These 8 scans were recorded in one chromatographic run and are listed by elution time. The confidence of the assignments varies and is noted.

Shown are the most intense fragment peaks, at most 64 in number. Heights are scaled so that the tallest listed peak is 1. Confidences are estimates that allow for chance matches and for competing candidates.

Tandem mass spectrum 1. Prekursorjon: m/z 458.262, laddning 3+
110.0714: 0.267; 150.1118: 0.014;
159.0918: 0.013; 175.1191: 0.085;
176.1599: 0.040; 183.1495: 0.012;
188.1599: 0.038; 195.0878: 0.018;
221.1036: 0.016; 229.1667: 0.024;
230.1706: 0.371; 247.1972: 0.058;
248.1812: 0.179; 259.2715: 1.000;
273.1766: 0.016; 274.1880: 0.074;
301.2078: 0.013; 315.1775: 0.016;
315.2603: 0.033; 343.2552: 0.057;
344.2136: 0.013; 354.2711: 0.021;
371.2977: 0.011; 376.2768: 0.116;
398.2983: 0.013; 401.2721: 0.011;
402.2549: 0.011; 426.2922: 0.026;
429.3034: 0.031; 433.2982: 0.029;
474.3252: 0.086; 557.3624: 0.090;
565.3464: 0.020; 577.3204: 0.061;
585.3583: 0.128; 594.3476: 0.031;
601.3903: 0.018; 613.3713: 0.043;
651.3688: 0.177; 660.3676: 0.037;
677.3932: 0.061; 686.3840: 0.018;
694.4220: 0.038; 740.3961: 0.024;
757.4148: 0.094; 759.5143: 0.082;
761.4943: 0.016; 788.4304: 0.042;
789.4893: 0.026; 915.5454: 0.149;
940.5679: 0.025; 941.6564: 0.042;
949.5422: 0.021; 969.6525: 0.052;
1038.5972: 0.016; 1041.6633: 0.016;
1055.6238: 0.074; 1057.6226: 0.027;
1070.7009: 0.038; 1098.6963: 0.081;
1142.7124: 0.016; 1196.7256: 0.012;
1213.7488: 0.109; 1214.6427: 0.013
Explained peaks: 110.0714 [imm(H)], 159.0918 [imm(W)], 230.1706 [cleaved tag], 315.2603 [a1], 343.2552 [b1], 376.2768 [y1], 429.3034 [a2], 557.3624 [a3], 577.3204 [y2-NH3], 585.3583 [b3], 594.3476 [y2], 651.3688 [y3], 788.4304 [y4]
Top candidate: (+229.16)-LNQHGW(+31.99)K(+229.16)
Estimated confidence: 0.90
Alternatives: nothing close
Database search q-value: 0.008
Order taken from the database: N2-Q3

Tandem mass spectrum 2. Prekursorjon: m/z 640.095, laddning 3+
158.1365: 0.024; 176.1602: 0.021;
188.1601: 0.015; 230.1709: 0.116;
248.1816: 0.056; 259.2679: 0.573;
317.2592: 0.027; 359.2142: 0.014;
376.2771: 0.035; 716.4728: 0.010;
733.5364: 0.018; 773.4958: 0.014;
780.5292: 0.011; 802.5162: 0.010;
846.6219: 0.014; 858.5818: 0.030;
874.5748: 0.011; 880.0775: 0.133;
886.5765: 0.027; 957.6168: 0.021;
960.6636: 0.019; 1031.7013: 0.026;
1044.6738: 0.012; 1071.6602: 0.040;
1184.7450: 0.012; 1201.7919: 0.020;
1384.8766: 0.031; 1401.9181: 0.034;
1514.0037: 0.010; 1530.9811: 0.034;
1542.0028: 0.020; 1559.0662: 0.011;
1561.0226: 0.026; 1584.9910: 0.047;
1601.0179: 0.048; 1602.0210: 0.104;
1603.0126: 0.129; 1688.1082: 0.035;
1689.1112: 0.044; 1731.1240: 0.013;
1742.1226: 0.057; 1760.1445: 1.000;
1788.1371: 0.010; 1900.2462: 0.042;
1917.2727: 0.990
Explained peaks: 230.1709 [cleaved tag], 359.2142 [b1], 376.2771 [y1], 716.4728 [b2], 733.5364 [y2], 773.4958 [b3], 846.6219 [y3], 858.5818 [a4], 886.5765 [b4], 957.6168 [b5], 960.6636 [y4], 1031.7013 [y5], 1071.6602 [b6], 1184.7450 [b7], 1514.0037 [a8], 1542.0028 [b8], 1559.0662 [y8], 1917.2727 [parent]
Top candidate: (+229.16)-EK(+229.16)GIANLK(+229.16)K(+229.16) isolated at M+1
Estimated confidence: 0.90
Alternatives: nothing close
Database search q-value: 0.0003
Order taken from the database: none

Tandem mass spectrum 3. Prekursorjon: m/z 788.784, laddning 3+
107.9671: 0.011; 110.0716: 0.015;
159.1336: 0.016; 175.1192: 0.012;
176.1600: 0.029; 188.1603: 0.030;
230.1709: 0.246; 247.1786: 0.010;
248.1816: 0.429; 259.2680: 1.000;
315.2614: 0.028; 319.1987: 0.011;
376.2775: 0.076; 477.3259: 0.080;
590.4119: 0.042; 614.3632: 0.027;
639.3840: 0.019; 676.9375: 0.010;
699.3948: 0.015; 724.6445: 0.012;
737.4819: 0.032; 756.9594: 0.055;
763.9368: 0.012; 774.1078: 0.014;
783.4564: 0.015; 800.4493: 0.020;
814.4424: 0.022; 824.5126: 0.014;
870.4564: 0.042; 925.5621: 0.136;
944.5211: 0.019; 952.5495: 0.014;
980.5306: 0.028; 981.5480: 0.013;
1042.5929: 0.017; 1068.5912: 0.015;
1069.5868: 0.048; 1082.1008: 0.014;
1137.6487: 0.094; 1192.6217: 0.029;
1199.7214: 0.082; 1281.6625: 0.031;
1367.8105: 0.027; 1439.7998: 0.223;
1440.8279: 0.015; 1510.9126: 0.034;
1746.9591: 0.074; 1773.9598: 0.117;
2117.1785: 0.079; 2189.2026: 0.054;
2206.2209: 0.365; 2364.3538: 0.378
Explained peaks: 230.1709 [cleaved tag], 376.2775 [y1], 477.3259 [y2], 590.4119 [y3], 614.3632 [b8++], 699.3948 [b5], 737.4819 [y4], 814.4424 [b12++], 824.5126 [y5], 870.4564 [b7], 925.5621 [y6], 944.5211 [b14++], 1137.6487 [y8], 1439.7998 [b10], 2364.3538 [parent]
Top candidate: (+229.16)-Q(-17.03)VTASGNK(+229.16)PDTSFITK(+229.16)
Estimated confidence: 0.30
Alternatives: (+229.16)-Q(-17.03)VTASGNK(+229.16)PDTSFLTK(+229.16) - 0.30; (+229.16)-QVTASGN(-17.03)K(+229.16)PDTSFITK(+229.16) - 0.10; another sequence or form - 0.30

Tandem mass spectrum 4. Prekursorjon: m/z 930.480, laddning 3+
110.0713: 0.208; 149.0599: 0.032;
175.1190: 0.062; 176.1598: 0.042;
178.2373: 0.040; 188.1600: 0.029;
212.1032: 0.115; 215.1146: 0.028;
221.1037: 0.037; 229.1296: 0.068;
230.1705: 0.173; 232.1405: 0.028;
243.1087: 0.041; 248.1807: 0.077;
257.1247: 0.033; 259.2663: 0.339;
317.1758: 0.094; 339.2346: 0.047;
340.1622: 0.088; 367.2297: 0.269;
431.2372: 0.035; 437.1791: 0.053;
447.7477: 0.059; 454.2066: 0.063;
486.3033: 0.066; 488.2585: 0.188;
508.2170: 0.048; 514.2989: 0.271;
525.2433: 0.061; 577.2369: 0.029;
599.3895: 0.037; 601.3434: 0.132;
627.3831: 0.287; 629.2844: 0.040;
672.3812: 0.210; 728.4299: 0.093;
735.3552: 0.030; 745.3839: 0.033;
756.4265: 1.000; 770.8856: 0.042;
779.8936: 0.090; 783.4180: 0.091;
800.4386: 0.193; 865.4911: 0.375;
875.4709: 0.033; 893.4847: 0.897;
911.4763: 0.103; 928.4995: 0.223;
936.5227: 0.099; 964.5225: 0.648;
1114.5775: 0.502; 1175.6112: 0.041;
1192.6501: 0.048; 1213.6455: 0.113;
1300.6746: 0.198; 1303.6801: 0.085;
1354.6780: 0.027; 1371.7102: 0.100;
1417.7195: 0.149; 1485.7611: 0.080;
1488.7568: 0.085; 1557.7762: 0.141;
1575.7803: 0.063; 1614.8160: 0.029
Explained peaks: 110.0713 [imm(H)], 175.1190 [y1], 212.1032 [int PN], 215.1146 [y2-NH3], 229.1296 [int QQ-CO], 230.1705 [cleaved tag], 232.1405 [y2], 243.1087 [int NQ], 257.1247 [int QQ], 339.2346 [a1], 340.1622 [int PNQ], 367.2297 [b1], 431.2372 [y5], 454.2066 [int PNQN], 486.3033 [a2], 488.2585 [y6], 514.2989 [b2], 525.2433 [int PNQNA], 599.3895 [a3], 601.3434 [y7], 627.3831 [b3], 672.3812 [y8], 728.4299 [a4], 756.4265 [b4], 783.4180 [y9-NH3], 800.4386 [y9], 865.4911 [a5], 875.4709 [b5-H2O], 893.4847 [b5], 911.4763 [y10-NH3], 928.4995 [y10], 936.5227 [a6], 964.5225 [b6], 1114.5775 [y11], 1175.6112 [b8], 1213.6455 [y12], 1300.6746 [y13], 1303.6801 [b9], 1354.6780 [y14-NH3], 1371.7102 [y14], 1417.7195 [b10], 1485.7611 [y15], 1488.7568 [b11], 1557.7762 [b12-H2O], 1575.7803 [b12]
Top candidate: (+229.16)-HFLEHAPNQNASVWQQALGGAAGR isolated at M+1
Estimated confidence: 0.99
Alternatives: nothing close
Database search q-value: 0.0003
Order taken from the database: P7-N8, G20-A22

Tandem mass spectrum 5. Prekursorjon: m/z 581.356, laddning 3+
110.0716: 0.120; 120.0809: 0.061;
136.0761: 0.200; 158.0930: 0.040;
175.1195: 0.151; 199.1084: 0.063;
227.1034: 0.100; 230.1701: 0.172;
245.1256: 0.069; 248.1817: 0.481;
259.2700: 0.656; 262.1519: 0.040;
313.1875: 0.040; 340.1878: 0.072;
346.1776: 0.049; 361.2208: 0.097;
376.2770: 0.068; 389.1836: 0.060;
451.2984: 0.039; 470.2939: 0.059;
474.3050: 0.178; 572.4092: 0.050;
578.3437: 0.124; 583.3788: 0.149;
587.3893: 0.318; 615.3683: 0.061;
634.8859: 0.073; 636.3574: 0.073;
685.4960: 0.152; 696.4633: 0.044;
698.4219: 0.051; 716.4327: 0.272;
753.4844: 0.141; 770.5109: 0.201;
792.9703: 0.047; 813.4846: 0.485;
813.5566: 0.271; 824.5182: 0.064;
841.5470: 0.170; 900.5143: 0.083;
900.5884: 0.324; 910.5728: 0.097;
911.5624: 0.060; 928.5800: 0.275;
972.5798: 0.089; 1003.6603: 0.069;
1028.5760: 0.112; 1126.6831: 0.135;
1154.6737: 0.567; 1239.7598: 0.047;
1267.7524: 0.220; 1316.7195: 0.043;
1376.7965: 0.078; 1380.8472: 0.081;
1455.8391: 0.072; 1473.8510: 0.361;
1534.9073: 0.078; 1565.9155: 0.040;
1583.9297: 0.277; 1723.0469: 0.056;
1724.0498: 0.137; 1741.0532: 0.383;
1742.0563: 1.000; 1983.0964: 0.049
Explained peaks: 158.0930 [y1-NH3], 175.1195 [y1], 230.1701 [cleaved tag], 245.1256 [y2-NH3], 262.1519 [y2], 340.1878 [int PEL], 361.2208 [y3], 470.2939 [b2-NH3], 474.3050 [y4], 572.4092 [a3], 583.3788 [b3-NH3], 587.3893 [y5], 696.4633 [b4-NH3], 698.4219 [y6-H2O], 716.4327 [y6], 753.4844 [b5-NH3], 770.5109 [b5], 813.4846 [y7], 813.5566 [a6], 824.5182 [b6-NH3], 841.5470 [b6], 900.5143 [y8], 900.5884 [a7], 910.5728 [b7-H2O], 911.5624 [b7-NH3], 928.5800 [b7], 1028.5760 [y10], 1126.6831 [a9], 1154.6737 [b9], 1239.7598 [a10], 1267.7524 [b10], 1380.8472 [b11], 1741.0532 [parent], 1742.0563 [parent iso1]
Top candidate: (+229.16)-RTLLGASPELLVSR isolated at M+1
Estimated confidence: 0.99
Alternatives: nothing close
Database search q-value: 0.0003
Order taken from the database: R1-L4

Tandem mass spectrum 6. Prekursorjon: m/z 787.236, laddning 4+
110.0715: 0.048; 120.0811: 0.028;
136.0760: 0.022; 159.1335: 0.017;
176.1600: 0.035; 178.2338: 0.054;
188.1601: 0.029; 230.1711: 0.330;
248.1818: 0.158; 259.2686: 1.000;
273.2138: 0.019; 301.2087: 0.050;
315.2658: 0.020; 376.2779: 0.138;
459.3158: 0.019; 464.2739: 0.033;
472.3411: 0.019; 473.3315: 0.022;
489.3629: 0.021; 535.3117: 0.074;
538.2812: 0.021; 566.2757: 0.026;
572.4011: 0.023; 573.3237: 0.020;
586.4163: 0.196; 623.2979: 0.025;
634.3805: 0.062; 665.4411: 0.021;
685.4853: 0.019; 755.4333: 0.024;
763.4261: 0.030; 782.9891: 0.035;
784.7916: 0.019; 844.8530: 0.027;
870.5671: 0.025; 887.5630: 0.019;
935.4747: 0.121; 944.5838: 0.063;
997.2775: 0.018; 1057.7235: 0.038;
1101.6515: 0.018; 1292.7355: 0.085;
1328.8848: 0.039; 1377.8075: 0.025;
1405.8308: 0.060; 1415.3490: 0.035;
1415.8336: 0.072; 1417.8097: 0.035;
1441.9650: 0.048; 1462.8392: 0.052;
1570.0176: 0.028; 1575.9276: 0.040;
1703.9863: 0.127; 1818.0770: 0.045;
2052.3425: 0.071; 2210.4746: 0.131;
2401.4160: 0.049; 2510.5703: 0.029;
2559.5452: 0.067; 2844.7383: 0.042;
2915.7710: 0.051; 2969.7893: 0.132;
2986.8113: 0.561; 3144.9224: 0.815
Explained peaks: 136.0760 [imm(Y)], 230.1711 [cleaved tag], 273.2138 [a1], 301.2087 [b1], 376.2779 [y1], 464.2739 [b2], 472.3411 [y4++], 489.3629 [y2], 535.3117 [b3], 586.4163 [y3], 634.3805 [b4], 763.4261 [b5], 870.5671 [y12++], 935.4747 [b7], 1057.7235 [y5], 1292.7355 [b8], 1328.8848 [y8], 1405.8308 [b9], 1441.9650 [y9], 1462.8392 [b10], 1570.0176 [y10], 1575.9276 [b11], 1703.9863 [b12], 2210.4746 [y14], 2559.5452 [b18], 2844.7383 [y20], 3144.9224 [parent]
Top candidate: (+229.16)-AYAVEGDK(+229.16)IGLQIGTLNK(+229.16)PIK(+229.16) isolated at M+1
Estimated confidence: 0.99
Alternatives: nothing close
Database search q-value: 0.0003
Order taken from the database: G6-D7, G14-L16

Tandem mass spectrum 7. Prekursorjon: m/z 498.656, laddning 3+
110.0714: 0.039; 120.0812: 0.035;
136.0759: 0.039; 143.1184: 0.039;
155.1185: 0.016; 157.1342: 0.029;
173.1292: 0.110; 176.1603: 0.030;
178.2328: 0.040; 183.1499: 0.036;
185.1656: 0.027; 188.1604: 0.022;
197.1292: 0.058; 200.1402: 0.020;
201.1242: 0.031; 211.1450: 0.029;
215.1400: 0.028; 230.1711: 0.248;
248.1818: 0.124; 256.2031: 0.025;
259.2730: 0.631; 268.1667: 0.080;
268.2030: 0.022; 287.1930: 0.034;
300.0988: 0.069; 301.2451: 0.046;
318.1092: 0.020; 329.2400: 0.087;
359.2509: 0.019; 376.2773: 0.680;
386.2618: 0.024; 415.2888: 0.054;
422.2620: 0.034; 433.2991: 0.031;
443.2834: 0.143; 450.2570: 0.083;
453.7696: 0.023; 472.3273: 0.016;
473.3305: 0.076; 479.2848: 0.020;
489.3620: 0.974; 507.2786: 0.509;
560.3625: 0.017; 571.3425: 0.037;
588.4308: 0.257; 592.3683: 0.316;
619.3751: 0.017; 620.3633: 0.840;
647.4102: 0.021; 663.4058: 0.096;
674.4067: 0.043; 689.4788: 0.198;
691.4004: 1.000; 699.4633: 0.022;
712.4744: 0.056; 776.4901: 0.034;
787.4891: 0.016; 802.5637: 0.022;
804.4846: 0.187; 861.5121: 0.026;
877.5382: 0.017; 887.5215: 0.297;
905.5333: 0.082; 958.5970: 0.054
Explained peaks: 136.0759 [imm(Y)], 173.1292 [int TV-CO], 197.1292 [int LT-H2O], 201.1242 [int TV], 215.1400 [int LT], 230.1711 [cleaved tag], 287.1930 [b1], 359.2509 [y1-NH3], 376.2773 [y1], 422.2620 [a2], 450.2570 [b2], 479.2848 [a3], 489.3620 [y2], 507.2786 [b3], 588.4308 [y3], 592.3683 [a4], 620.3633 [b4], 663.4058 [a5], 689.4788 [y4], 691.4004 [b5], 776.4901 [a6], 802.5637 [y5], 804.4846 [b6], 877.5382 [a7], 887.5215 [b7-H2O], 905.5333 [b7]
Top candidate: (+229.16)-GYGIALTVIK(+229.16) isolated at M+1
Estimated confidence: 0.99
Alternatives: nothing close
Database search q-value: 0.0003
Order taken from the database: none

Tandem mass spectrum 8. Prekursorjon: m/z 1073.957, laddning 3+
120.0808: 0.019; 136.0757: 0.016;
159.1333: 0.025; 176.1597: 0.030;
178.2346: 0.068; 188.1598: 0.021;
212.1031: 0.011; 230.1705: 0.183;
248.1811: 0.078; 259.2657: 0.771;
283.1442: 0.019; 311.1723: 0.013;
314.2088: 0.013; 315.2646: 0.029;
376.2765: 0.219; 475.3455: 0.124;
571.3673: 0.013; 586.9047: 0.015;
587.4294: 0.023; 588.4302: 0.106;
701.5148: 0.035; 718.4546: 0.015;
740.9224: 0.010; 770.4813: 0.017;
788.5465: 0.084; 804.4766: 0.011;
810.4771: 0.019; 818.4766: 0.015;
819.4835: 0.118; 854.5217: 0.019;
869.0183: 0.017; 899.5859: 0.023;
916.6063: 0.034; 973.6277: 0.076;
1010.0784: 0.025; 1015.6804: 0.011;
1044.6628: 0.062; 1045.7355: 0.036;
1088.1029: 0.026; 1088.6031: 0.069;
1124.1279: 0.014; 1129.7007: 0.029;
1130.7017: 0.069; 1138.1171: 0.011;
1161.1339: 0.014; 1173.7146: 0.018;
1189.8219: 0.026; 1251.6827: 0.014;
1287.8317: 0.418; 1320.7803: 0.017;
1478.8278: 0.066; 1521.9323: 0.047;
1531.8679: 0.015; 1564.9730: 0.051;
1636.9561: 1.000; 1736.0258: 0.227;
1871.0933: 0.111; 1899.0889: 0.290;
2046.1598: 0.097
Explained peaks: 120.0808 [imm(F)], 136.0757 [imm(Y)], 230.1705 [cleaved tag], 314.2088 [int SLL], 376.2765 [y1], 475.3455 [y2], 586.9047 [b4++], 587.4294 [b1], 588.4302 [y3], 701.5148 [y4], 788.5465 [y5], 899.5859 [y6-NH3], 916.6063 [y6], 973.6277 [y7], 1044.6628 [y8], 1045.7355 [a3], 1088.1029 [b12++], 1088.6031 [b12++ iso1], 1173.7146 [y9], 1287.8317 [b5], 1320.7803 [y10], 1521.9323 [b7], 1636.9561 [b8], 1736.0258 [b9], 1871.0933 [a10], 1899.0889 [b10], 2046.1598 [b11]
Top candidate: (+229.16)-K(+229.16)K(+229.16)EVDFSDVYFEAGQSLLVK(+229.16) isolated at M+1
Estimated confidence: 0.99
Alternatives: nothing close
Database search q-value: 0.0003
Order taken from the database: K2-V4, F6-S7

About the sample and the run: The analysed material came from Bacillus subtilis PY79. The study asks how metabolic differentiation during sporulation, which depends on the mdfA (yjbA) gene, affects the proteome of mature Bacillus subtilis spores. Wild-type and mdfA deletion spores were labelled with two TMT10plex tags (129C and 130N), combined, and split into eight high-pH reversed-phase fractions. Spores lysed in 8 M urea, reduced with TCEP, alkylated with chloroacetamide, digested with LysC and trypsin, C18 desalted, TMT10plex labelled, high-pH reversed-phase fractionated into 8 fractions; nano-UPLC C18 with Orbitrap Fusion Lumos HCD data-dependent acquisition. Recorded for this sample: strain: PY79; material: mature spores; extract: high pH reversed-phase peptide fraction; fraction: 7. For digestion, trypsin was used.